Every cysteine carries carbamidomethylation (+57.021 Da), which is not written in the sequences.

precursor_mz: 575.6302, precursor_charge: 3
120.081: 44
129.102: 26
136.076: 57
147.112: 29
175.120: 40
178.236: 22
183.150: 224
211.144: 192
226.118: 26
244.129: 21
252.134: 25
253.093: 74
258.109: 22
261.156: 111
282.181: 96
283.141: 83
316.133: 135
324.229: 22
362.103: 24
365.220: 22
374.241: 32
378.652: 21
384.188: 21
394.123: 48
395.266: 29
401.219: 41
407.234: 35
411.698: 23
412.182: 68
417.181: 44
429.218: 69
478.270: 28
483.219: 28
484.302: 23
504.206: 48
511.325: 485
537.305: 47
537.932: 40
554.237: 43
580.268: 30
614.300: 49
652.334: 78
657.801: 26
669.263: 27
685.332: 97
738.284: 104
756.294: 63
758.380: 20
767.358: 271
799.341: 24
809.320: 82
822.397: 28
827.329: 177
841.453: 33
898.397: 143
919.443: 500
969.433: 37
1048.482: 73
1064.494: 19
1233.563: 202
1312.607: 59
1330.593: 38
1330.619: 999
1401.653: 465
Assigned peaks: 120.081 -> immonium F | 136.076 -> immonium Y | 175.120 -> y(1) | 183.150 -> a(2) | 211.144 -> b(2) | 226.118 -> internal APG | 258.109 -> internal QE | 282.181 -> internal PIA | 283.141 -> internal PGQ | 324.229 -> b(3) | 395.266 -> b(4) | 411.698 -> y(6)^2 | 412.182 -> internal PGQE | 537.932 -> y(14)^3 | 580.268 -> y(9)-NH3^2 | 614.300 -> y(4) | 685.332 -> y(5) | 822.397 -> y(6) | 919.443 -> y(7) | 1048.482 -> y(8) | 1233.563 -> y(10) | 1312.607 -> y(11)-H2O | 1330.619 -> y(11) | 1401.653 -> y(12)
Top hit: LPIAPGQEPHAFYER
ID confidence: 0.99
Calculated monoisotopic mass: 1723.8682 Da | Error: +0.3 ppm | Explained intensity: 57% | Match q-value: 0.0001 | Measured neutral mass: 1723.869 Da | Order taken from the database: G6-Q7, F12-E14

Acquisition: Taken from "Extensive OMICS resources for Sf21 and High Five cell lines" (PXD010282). The study covers Spodoptera frugiperda and Trichoplusia ni. Sample details: strain: High Five; material: cells; extract: tryptic peptides, high pH reversed-phase prefractionated; method: MaxQuant Andromeda peak list, HCD FTMS. Protease used: trypsin. Processing: isotope clusters collapsed and converted to charge 1; other peaks left as measured.